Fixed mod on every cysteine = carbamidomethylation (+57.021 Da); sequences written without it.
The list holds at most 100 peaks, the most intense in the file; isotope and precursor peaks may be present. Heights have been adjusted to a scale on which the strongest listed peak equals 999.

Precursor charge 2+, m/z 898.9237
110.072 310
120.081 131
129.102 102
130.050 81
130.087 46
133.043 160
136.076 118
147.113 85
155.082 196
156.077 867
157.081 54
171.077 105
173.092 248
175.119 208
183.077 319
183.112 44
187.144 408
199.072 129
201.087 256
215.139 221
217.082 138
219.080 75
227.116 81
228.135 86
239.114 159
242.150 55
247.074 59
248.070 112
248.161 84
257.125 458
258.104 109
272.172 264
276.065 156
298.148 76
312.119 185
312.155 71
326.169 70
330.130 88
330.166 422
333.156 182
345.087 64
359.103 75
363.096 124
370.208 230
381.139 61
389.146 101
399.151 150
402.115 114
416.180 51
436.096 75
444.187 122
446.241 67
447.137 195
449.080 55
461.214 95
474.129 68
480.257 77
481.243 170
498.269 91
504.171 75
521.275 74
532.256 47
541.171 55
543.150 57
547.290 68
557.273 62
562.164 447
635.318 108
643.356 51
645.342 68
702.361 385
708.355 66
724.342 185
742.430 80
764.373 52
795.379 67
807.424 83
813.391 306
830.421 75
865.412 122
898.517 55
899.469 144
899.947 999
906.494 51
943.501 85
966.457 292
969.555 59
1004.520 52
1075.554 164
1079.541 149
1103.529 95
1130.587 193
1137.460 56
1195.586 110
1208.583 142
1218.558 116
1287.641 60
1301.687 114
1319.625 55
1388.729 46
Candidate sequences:
- TLDMQEITTENCITK	50%
- TIDMQEITTENCITK	50%
Mass alone cannot separate the I and L versions.
Measured neutral mass: 1795.833 Da
Explained peaks under the best match: b3 (330.17); a2 (187.14); y8 (966.46); b2 (215.14); imm(C(cam)) (133.04); y9 (1079.54); y10 (1208.58); y7 (865.41); y5 (635.32); y1-H2O (129.10); internal-MQE (389.15); y1 (147.11); y2 (248.16); y4 (521.28); b3-H2O (312.16); y11-NH3 (1319.63); y1-NH3 (130.09)

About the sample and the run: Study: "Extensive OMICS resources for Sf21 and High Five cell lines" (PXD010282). Species in the dataset: Spodoptera frugiperda and Trichoplusia ni. The proteins had been digested by trypsin. The peak lists were processed by MaxQuant, which moves fragments of known charge to their 1+ m/z.